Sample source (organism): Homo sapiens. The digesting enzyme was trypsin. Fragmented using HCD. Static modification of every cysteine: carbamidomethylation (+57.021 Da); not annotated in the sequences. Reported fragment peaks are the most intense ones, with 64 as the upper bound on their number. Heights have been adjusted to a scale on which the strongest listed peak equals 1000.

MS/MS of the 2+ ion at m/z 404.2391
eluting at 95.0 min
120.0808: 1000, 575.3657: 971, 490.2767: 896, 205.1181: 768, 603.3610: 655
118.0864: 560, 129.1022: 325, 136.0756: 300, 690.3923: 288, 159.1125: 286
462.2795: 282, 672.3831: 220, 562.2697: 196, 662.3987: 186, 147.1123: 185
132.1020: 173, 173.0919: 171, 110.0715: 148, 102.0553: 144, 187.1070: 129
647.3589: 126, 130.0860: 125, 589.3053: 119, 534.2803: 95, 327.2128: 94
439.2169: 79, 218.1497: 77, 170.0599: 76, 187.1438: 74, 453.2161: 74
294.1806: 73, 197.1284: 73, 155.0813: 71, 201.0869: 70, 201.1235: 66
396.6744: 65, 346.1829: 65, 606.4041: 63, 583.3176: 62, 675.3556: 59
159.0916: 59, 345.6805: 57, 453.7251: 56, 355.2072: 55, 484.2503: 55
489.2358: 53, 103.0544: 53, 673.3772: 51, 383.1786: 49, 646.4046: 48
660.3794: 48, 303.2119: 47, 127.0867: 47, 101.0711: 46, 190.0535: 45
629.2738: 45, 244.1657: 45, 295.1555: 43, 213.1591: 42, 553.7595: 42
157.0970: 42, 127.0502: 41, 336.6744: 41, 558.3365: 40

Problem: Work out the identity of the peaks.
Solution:
y1: 118.09
Imm-Y: 136.08
y2-H2O: 187.11
y2: 205.12
b3: 327.21
a4: 462.28
b4: 490.28
a5: 575.37
b5: 603.36
a6: 662.40
b6-H2O: 672.38
b6: 690.39

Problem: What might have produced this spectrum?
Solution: RLGYISV - strong

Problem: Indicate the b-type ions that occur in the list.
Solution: b3, b4, b5 and b6.